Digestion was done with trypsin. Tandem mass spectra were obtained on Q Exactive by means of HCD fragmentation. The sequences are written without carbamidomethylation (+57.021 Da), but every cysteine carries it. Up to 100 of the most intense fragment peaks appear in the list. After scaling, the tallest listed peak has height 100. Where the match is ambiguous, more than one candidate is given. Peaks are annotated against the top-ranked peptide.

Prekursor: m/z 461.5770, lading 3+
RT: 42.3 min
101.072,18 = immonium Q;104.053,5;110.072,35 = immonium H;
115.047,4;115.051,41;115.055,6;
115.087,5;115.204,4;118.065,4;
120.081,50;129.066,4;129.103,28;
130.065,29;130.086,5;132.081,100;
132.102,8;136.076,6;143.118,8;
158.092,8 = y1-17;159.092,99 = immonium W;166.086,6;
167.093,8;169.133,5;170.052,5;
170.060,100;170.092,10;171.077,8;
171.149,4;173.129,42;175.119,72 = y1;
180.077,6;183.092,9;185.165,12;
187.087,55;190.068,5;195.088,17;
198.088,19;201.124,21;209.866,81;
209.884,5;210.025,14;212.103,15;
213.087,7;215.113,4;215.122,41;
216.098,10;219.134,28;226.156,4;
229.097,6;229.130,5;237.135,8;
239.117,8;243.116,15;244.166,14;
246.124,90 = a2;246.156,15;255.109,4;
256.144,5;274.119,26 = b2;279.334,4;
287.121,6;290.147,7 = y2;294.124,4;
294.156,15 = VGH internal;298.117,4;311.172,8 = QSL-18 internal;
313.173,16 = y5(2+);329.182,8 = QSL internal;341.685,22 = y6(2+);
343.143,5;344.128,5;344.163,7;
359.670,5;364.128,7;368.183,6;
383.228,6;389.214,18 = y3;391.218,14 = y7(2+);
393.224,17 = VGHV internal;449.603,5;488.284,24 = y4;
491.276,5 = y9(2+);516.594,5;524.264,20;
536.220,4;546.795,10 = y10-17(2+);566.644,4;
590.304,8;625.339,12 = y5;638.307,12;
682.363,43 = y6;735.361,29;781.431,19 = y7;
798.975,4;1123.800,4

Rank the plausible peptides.
SWQSLVGHVVDR (0.99)

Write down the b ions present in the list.
b2.